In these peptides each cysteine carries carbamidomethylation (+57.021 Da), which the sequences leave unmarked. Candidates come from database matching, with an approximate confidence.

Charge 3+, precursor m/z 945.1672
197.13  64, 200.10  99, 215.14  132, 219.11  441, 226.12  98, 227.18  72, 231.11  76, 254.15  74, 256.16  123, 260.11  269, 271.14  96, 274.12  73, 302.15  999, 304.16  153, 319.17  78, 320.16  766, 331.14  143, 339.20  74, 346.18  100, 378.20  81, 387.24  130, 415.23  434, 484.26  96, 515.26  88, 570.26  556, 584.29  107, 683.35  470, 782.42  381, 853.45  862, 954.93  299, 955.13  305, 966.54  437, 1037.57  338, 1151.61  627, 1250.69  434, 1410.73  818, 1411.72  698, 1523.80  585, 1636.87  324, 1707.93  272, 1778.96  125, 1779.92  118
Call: AFTLYSLMQAALLCVNAIAVLHEER (confidence 99%)
Calculated monoisotopic mass: 2832.4666 Da | Explained intensity: 81% | Backbone bonds with an ion: 16 of 24 | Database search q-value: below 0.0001 | Organism: Mus musculus | Observed mass: 2832.480 Da | Residues whose order the peaks leave open: A1-F2, L4-S6, L7-Q9, V20-L21, H22-E23, E24-R25
Annotation:
b(3)-H2O 302.15
y(7) 853.45
y(12) 1410.73
b(3) 320.16
y(10) 1151.61
y(13) 1523.80
y(4) 570.26
b(6) 683.35
b(2) 219.11
y(8) 966.54
y(11) 1250.69
b(4)-H2O 415.23
y(6) 782.42
y(9) 1037.57
y(14) 1636.87
y(15) 1707.93
int MQ 260.11
y(2) 304.16
int MQA 331.14
int TL 215.14
y(16) 1778.96
int AAL 256.16
int QA 200.10
int QAA 271.14
int LC 274.12
int LL 227.18
int TL-H2O 197.13

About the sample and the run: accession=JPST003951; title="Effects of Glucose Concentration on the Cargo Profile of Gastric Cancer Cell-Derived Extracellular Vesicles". This sample is of Mus musculus origin. Conditions of this sample: strain: GAN-KP gastric cancer cells; material: extracellular vesicles from conditioned medium. Cleavage enzyme: trypsin. MS instrument: Q Exactive.